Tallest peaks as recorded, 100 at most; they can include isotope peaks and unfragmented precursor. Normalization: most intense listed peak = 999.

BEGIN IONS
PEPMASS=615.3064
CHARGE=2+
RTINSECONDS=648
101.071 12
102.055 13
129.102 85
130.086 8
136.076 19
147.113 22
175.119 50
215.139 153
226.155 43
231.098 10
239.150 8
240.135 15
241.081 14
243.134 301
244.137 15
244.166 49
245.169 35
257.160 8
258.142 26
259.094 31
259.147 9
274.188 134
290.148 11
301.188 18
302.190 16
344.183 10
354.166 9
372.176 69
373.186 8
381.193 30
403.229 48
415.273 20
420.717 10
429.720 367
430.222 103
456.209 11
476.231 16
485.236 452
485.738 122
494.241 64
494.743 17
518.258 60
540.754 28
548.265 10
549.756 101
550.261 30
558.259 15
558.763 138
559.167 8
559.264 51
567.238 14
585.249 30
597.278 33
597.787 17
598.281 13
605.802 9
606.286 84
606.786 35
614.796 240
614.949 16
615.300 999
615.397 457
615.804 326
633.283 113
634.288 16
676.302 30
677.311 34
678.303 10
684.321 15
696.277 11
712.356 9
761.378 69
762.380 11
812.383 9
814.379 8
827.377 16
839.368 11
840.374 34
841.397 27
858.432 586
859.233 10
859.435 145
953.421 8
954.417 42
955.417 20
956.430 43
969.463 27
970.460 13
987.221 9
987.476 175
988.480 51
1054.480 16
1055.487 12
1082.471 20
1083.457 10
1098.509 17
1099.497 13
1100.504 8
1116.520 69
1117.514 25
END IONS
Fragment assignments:
* 102.06 = imm. E
* 175.12 = y1
* 215.14 = a2
* 226.16 = internal PK
* 231.10 = internal EE-CO
* 241.08 = internal EE-H2O
* 243.13 = b2
* 244.14 = b2 13C
* 257.16 = y2-NH3
* 259.09 = internal EE
* 274.19 = y2
* 344.18 = a3
* 354.17 = b3-H2O
* 372.18 = b3
* 381.19 = y6 2+
* 403.23 = y3
* 420.72 = y7-H2O 2+
* 429.72 = y7 2+
* 430.22 = y7 2+ 13C
* 456.21 = internal PKDD
* 485.24 = y8-H2O 2+
* 485.74 = y8-H2O 2+ 13C
* 494.24 = y8 2+
* 494.74 = y8 2+ 13C
* 518.26 = y4
* 549.76 = y9-H2O 2+
* 550.26 = y9-H2O 2+ 13C
* 558.76 = y9 2+
* 559.26 = y9 2+ 13C
* 585.25 = internal PKDDE
* 615.30 = p 2+
* 615.80 = p 2+ 13C
* 633.28 = y5
* 634.29 = y5 13C
* 684.32 = internal PKDDEV
* 712.36 = b6
* 761.38 = y6
* 762.38 = y6 13C
* 827.38 = b7
* 858.43 = y7
* 859.44 = y7 13C
* 956.43 = b8
* 969.46 = y8-H2O
* 970.46 = y8-H2O 13C
* 987.48 = y8
* 988.48 = y8 13C
* 1098.51 = y9-H2O
* 1099.50 = y9-NH3
* 1100.50 = y9-NH3 13C
* 1116.52 = y9
* 1117.51 = y9 13C
Call: IEEPKDDEVR
Confidence: 99%
Mods: none
Formula: C51H84N14O21
Precursor mass error: +3.8 ppm
Protein match: L-threonine 3-dehydrogenase (Celly_0408, F0RIB7)
Residues: 19-28
Observed mass: 1228.598 Da
Stretches of unproven order: none

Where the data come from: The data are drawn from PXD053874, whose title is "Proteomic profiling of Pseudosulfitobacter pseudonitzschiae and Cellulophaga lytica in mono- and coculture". Organisms in this study: Cellulophaga lytica and Pseudosulfitobacter pseudonitzschiae. Sample details: material: cells from agar colonies; medium: RMAR agar (1.2% agar). Cleaved with trypsin. Setup: Orbitrap Exploris 480, HCD.